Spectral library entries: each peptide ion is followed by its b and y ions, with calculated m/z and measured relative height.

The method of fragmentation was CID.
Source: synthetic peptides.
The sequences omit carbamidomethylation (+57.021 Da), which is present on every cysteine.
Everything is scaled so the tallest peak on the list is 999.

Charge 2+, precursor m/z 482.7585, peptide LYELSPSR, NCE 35
```text
175.119|10 y1
262.151|30 y2
277.155|460 b2
344.685|20 y6 2+
359.204|250 y3
406.197|270 b3
426.217|60 y7 2+
446.236|460 y4
519.281|200 b4
559.320|410 y5
606.313|90 b5
688.362|999 y6
851.426|40 y7
```

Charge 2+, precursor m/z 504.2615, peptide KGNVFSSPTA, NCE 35
```text
191.103|30 y2
288.155|440 y3
300.167|20 b3
375.187|240 y4
399.235|330 b4
409.214|70 b8 2+
459.738|999 b9 2+
462.219|160 y5
546.303|300 b5
609.288|370 y6
633.336|320 b6
708.356|30 y7
720.367|739 b7
817.420|40 b8
822.399|10 y8
918.468|180 b9
```

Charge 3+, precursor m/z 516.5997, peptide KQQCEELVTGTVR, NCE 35
```text
175.119|10 y1
267.156|50 y5 2+
274.187|20 y2
316.690|60 y6 2+
373.232|10 y7 2+
375.235|70 y3
385.219|10 b3
402.171|50 b6 2+
432.257|490 y4
458.713|160 b7 2+
508.247|999 b8 2+
533.304|609 y5
545.250|20 b4
558.771|869 b9 2+
587.282|50 b10 2+
632.373|150 y6
637.806|60 b11 2+
674.293|20 b5
687.340|20 b12 2+
745.457|20 y7
803.335|70 b6
916.419|120 b7
1015.488|40 b8
```